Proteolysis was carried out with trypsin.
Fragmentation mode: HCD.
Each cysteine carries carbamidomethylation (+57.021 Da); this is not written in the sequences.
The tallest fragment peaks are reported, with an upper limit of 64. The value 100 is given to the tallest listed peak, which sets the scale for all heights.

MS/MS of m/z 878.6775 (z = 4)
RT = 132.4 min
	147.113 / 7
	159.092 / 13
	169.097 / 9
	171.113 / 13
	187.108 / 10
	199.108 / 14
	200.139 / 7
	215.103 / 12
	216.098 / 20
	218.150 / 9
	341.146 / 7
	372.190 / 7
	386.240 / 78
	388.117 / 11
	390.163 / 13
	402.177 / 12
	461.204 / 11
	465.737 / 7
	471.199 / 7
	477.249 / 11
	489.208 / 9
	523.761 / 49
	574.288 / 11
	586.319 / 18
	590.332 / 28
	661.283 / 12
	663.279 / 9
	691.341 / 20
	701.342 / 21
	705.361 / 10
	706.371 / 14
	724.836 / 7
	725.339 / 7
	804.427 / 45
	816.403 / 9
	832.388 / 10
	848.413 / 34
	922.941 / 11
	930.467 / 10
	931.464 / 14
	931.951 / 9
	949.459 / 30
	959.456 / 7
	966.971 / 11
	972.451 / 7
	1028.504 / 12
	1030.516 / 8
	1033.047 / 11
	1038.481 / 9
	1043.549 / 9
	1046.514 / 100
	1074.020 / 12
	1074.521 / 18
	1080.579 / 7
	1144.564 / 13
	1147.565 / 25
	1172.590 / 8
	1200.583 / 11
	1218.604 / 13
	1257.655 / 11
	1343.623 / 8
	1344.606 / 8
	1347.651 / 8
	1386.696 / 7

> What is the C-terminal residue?
Lysine, symbol K.

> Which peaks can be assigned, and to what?
147.113 y1+ +K, 218.150 y2+ +A, 386.240 y4+ +PA, 586.319 y6+ +AE, 701.342 y7+ +D, 848.413 y8+ +F, 949.459 y9+ +T, 1046.514 y10+ +P, 523.761 y10++, 1147.565 y11+ +T, 574.288 y11++, 1218.604 y12+ +A, 215.103 b2+ +VD, 691.341 b6+, 804.427 b7+ +I, 1030.516 b9+ +PE, 1144.564 b10+ +N, 1257.655 b11+ +I, 1386.696 b12+ +E, 931.951 b16++, 1074.020 b19++ +VNA, 200.139 y2-H2O+, 1028.504 y10-H2O+, 1200.583 y12-H2O+, 1347.651 y13-H2O+, 816.403 y16-H2O++, 922.941 b16-H2O++, 187.108 a2+, 169.097 internal PA, 171.113 internal TP-CO, 199.108 internal TP, 341.146 internal PEN, 372.190 internal SVNA, 461.204 internal PTFD, 477.249 internal PELH, 590.332 internal PELHI, 661.283 internal PTFDAE, 1074.521 b19++ M+1

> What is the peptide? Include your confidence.
  VDPELHIPENIEEM(+15.99)LSVNAFATPTFDAEPAAK	almost certain

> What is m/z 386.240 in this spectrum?
That's y4+ at m/z 386.240, in other words the last 4 residues (PAAK), charge 1+.

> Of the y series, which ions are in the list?
y1, y2, y4, y6, y7, y8, y9, y10, y11 and y12.